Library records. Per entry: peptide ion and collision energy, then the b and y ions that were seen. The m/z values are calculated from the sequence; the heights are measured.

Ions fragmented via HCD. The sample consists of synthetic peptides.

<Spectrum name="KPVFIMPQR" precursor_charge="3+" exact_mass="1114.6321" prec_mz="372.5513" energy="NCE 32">
<mz_array>175.119 200.619 226.155 266.139 303.178 325.223 400.230 472.292 531.271 585.376 644.355 716.416</mz_array>
<intensity_array>303 112 93 2 113 157 1000 306 110 365 8 5</intensity_array>
<label>"y1" "y3^2+" "b2" "y4^2+" "y2" "b3" "y3" "b4" "y4" "b5" "y5" "b6"</label>
</Spectrum>

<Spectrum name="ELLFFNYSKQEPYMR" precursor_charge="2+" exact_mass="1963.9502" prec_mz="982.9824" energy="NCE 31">
<mz_array>175.119 243.134 306.159 356.218 469.223 503.286 519.755 566.276 601.287 650.355 658.309 695.318 731.843 764.398 805.377 823.377 861.919 918.461 927.461 951.472 1038.504 1142.588 1201.567 1270.647 1315.610 1399.689 1462.678 1609.747 1722.831</mz_array>
<intensity_array>203 1000 65 705 33 175 20 986 67 36 225 318 430 39 644 443 455 99 31 281 706 17 490 46 775 81 645 249 38</intensity_array>
<label>"y1" "b2" "y2" "b3" "y3" "b4" "y8^2+" "y4" "y9^2+" "b5" "y10^2+" "y5" "y11^2+" "b6" "y12^2+" "y6" "y13^2+" "y14^2+" "b7" "y7" "y8" "b9" "y9" "b10" "y10" "b11" "y11" "y12" "y13"</label>
</Spectrum>

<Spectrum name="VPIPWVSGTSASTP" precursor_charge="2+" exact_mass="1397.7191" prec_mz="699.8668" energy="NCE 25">
<mz_array>116.071 197.128 217.118 304.150 310.213 593.345 692.413 779.445 937.514 1024.546 1095.583 1182.615 1283.663</mz_array>
<intensity_array>1000 78 244 27 185 73 175 48 141 96 195 117 232</intensity_array>
<label>"y1" "b2" "y2" "y3" "b3" "b5" "b6" "b7" "b9" "b10" "b11" "b12" "b13"</label>
</Spectrum>

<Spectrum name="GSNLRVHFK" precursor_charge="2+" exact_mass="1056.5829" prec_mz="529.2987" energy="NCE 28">
<mz_array>145.061 147.113 259.104 294.181 372.188 382.712 431.240 456.246 457.272 500.788 528.289 530.309 627.357 686.410 764.416 799.494 911.485 913.537</mz_array>
<intensity_array>27 342 20 569 21 508 107 427 78 31 145 67 151 54 1000 51 383 41</intensity_array>
<label>"b2" "y1" "b3" "y2" "b4" "b7^2+" "y3" "b8^2+" "y7^2+" "y8^2+" "b5" "y4" "b6" "y5" "b7" "y6" "b8" "y7"</label>
</Spectrum>

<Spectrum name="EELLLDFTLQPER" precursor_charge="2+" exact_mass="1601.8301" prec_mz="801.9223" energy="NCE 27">
<mz_array>175.119 259.092 372.177 401.214 485.261 529.273 642.357 743.405 890.473 1005.500 1118.584 1231.668</mz_array>
<intensity_array>615 702 793 1000 345 315 238 380 593 862 796 228</intensity_array>
<label>"y1" "b2" "b3" "y3" "b4" "y4" "y5" "y6" "y7" "y8" "y9" "y10"</label>
</Spectrum>

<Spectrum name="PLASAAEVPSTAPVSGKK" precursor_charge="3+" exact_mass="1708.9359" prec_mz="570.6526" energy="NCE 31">
<mz_array>147.113 211.144 282.181 308.195 332.229 369.213 394.237 419.261 440.250 486.280 511.287 535.814 615.382 640.330 686.420 739.398 750.407 787.467 874.499 971.552</mz_array>
<intensity_array>97 115 96 100 17 58 21 59 89 1000 211 69 434 739 114 259 44 178 244 750</intensity_array>
<label>"y1" "b2" "b3" "y6^2+" "y3" "b4" "y8^2+" "y4" "b5" "y10^2+" "b6" "y11^2+" "y6" "b7" "y7" "b8" "y16^2+" "y8" "y9" "y10"</label>
</Spectrum>

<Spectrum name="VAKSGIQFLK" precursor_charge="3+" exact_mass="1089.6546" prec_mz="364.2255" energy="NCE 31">
<mz_array>147.113 171.113 204.136 260.197 342.706 386.240 407.265 443.261 460.782 496.300 535.324 556.345 648.408 705.429 792.461 920.556</mz_array>
<intensity_array>625 137 32 283 29 46 326 107 210 183 205 94 31 197 1000 18</intensity_array>
<label>"y1" "b2" "y3^2+" "y2" "b7^2+" "b4" "y3" "b5" "y8^2+" "y9^2+" "y4" "b6" "y5" "y6" "y7" "y8"</label>
</Spectrum>